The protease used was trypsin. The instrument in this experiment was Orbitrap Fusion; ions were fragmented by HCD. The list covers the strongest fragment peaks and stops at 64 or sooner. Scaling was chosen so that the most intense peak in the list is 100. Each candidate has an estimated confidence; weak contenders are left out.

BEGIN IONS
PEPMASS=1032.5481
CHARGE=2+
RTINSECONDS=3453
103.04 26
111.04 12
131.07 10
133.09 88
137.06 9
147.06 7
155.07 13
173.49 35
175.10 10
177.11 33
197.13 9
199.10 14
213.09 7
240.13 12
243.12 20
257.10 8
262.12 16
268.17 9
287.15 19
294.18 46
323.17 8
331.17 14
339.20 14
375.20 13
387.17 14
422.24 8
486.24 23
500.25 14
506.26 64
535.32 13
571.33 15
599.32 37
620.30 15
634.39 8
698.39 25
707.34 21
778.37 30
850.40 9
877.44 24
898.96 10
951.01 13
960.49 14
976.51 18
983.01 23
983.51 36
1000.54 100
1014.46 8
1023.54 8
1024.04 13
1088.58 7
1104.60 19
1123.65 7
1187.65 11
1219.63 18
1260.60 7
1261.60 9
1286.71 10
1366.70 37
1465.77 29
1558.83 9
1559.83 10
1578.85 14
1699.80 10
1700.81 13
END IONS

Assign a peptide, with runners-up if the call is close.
{"VPAAM(ox)IVFDKVVASNPDFK": "firm"}

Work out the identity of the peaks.
197.13 (b(2)), 213.09 (internal-PD), 240.13 (internal-PAA), 268.17 (b(3)), 294.18 (y(2)), 339.20 (b(4)), 387.17 (internal-PAAM(ox)), 422.24 (b(5)-CH4SO), 486.24 (b(5)), 500.25 (internal-PAAM(ox)I), 506.26 (y(4)), 535.32 (b(6)-CH4SO), 571.33 (a(6)), 599.32 (b(6)), 620.30 (y(5)), 634.39 (b(7)-CH4SO), 698.39 (b(7)), 707.34 (y(6)), 778.37 (y(7)), 877.44 (y(8)), 898.96 (y(16)(2+)), 951.01 (y(18)-CH4SO(2+)), 960.49 (b(9)), 976.51 (y(9)), 983.01 (y(18)(2+)), 983.51 (y(18)(2+) 13C), 1000.54 (prec-CH4SO(2+)), 1023.54 (prec-H2O(2+)), 1024.04 (prec-NH3(2+)), 1088.58 (b(10)), 1104.60 (y(10)), 1123.65 (b(11)-CH4SO), 1187.65 (b(11)), 1219.63 (y(11)), 1286.71 (b(12)), 1366.70 (y(12)), 1465.77 (y(13)), 1558.83 (b(15)), 1559.83 (b(15) 13C), 1578.85 (y(14))

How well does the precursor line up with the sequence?
m/z calculated: 1032.5454. Resulting error: +2.7 ppm.

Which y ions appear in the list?
y2, y4, y5, y6, y7, y8, y9, y10, y11, y12, y13, y14, y16 and y18.